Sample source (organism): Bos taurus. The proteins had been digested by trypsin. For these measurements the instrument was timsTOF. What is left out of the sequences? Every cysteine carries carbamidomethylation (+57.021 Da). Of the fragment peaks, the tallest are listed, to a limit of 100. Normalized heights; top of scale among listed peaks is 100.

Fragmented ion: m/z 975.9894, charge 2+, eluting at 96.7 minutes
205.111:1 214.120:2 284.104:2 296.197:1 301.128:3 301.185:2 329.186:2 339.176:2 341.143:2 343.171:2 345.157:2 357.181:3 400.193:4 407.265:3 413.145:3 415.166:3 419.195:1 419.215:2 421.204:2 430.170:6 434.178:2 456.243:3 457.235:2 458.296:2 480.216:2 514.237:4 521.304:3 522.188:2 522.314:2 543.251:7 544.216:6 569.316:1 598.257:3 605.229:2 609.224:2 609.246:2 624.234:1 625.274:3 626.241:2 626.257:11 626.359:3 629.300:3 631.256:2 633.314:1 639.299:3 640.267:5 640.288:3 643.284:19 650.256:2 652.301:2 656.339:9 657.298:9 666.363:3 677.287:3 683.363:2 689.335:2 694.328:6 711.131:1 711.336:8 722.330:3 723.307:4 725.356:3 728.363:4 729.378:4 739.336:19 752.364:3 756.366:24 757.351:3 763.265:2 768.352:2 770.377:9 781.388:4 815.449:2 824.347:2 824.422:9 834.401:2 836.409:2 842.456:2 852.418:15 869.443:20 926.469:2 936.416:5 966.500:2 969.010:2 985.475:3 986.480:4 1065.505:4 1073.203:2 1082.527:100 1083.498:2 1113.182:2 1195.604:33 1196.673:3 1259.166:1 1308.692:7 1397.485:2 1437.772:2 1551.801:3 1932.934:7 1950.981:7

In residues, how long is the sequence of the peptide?
16 amino acid residues.

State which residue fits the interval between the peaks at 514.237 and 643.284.
A residue mass of 129.043, that of glutamate (E), matches the observed gap of 129.047.

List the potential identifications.
VNWNEILPGFEMNFIK - confident, 99%

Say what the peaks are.
214.120 b(2), 301.128 int NW, 400.193 b(3), 407.265 y(3), 430.170 int WNE, 514.237 b(4), 521.304 y(4), 543.251 int WNEI, 544.216 int NWNE, 625.274 b(5)-H2O, 626.257 b(5)-NH3, 643.284 b(5), 739.336 b(6)-NH3, 756.366 b(6), 781.388 y(6), 852.418 b(7)-NH3, 869.443 b(7), 926.469 y(15)(2+), 966.500 b(8), 985.475 y(8), 1065.505 y(9)-NH3, 1082.527 y(9), 1195.604 y(10), 1308.692 y(11), 1551.801 y(13), 1950.981 precursor

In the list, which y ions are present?
y3, y4, y6, y8, y9, y10, y11, y13 and y15.

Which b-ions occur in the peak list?
b2, b3, b4, b5, b6, b7 and b8.

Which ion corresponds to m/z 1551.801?
At m/z 1551.801: y(13), corresponding to the last 13 residues (NEILPGFEMNFIK), charge 1+.

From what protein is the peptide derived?
Metalloendopeptidase (ASTL, A0AAA9SZV8), residues 204 to 219.